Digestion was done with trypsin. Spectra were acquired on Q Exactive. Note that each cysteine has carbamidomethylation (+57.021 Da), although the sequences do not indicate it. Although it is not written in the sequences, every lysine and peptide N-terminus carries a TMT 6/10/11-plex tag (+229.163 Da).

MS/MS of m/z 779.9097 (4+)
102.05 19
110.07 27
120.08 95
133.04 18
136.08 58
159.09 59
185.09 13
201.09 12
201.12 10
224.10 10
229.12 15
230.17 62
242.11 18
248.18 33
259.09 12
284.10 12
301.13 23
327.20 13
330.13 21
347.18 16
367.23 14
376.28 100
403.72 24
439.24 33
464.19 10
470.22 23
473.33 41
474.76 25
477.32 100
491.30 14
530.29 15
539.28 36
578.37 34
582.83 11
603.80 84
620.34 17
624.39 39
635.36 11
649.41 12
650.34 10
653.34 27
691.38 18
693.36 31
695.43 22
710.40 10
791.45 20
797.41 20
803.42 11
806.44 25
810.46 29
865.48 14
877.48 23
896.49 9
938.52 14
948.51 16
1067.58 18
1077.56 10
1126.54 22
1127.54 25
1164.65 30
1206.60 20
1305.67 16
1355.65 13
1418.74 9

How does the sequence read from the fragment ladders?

A neutral mass of 3115.610 Da follows from the precursor at m/z 779.9097 with charge 4+.

y ions read from the C-terminal end; the starting point is water plus a proton (19.018):
y1 376.28: +357.26 = K(+229.16)
y2 477.32: +101.04 = T
y3 624.39: +147.07 = F
y4 695.43: +71.04 = A
y5 810.46: +115.03 = D
y? 1164.65: +354.19 = an unresolved gap
What remains between the final y ion and the whole peptide (MH+)? 1951.97 = an unresolved gap

The b ions, taken from the N-terminus, build up from a proton (1.007):
b1 367.23: +366.22 = H with the terminal +229.16
b2 530.29: +163.06 = Y
b3 693.36: +163.07 = Y
b4 806.44: +113.08 = L/I
b5 877.48: +71.04 = A
b6 948.51: +71.03 = A
b7 1077.56: +129.05 = E
b8 1206.60: +129.04 = E
b9 1305.67: +99.07 = V
b10 1418.74: +113.07 = L/I

Between the cleavages of b 1418.74 and y 1164.65, by the precursor mass: 534.23 = an unresolved gap

These singly charged ions give only part of the sequence: HYYLAAEEVL(534.23 Da)(354.19 Da)DAFTK. Read L as L or I.

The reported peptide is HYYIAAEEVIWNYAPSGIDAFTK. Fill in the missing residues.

WNYA weighs 534.223, for the gap of 534.23.
PSGI weighs 354.190, for the gap of 354.19.
Total: 3115.606 Da calculated, 3115.610 Da from the precursor.

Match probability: 99%
Assignments: 102.05 = immonium E, 110.07 = immonium H, 120.08 = immonium F, 136.08 = immonium Y, 159.09 = immonium W, 185.09 = internal PS, 201.09 = internal AE, 201.12 = internal EV-CO, 224.10 = internal PSG-H2O, 229.12 = internal EV, 230.17 = intact tag, 242.11 = internal PSG, 259.09 = internal EE, 301.13 = internal WN, 330.13 = internal AEE, 347.18 = b3^2+, 367.23 = b1, 376.28 = y1, 403.72 = b4^2+, 439.24 = b5^2+, 464.19 = internal WNY, 470.22 = internal PSGID, 474.76 = b6^2+, 477.32 = y2, 530.29 = b2, 539.28 = b7^2+, 582.83 = y9^2+, 603.80 = b8^2+, 624.39 = y3, 653.34 = b9^2+, 693.36 = b3, 695.43 = y4, 806.44 = b4, 810.46 = y5, 877.48 = b5, 948.51 = b6, 1077.56 = b7, 1164.65 = y9, 1206.60 = b8, 1305.67 = b9, 1418.74 = b10